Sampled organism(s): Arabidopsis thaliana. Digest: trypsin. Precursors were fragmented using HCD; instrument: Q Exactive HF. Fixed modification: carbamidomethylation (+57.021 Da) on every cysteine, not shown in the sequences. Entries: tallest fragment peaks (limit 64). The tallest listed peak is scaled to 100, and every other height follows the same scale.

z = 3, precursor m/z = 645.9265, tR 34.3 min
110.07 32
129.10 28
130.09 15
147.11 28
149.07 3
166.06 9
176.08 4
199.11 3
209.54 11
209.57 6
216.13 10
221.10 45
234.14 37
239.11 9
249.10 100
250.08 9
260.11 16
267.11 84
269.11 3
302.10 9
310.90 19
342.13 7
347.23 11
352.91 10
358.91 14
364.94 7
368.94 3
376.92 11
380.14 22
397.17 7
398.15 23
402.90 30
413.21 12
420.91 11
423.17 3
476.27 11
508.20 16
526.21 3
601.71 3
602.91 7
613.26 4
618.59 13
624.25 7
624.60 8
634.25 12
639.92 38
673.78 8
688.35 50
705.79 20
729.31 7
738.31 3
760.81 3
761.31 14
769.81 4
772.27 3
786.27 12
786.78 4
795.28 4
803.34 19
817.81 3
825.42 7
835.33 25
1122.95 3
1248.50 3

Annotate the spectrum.
147.11: y1
234.14: y2
347.23: y3
476.27: y4
688.35: y6
825.42: y7
413.21: y7++
624.25: y10++
705.79: y11++
769.81: y12++
835.33: y13++
602.91: y14+++
267.11: b2
398.15: b3
526.21: b4
795.28: b12++
129.10: y1-H2O
130.09: y1-NH3
216.13: y2-H2O
673.78: y11-CH4SO++
760.81: y12-H2O++
761.31: y12-NH3++
803.34: y13-CH4SO++
249.10: b2-H2O
380.14: b3-H2O
508.20: b4-H2O
786.27: b12-H2O++
239.11: a2
624.60: parent-CH4SO+++
639.92: parent-H2O+++
260.11: int MQ
269.11: int HM
342.13: int PDE
397.17: int HMQ
423.17: int MQY
110.07: immonium H

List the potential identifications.
1. EHMQYCM[+15.9949]DHPDEISK	almost certain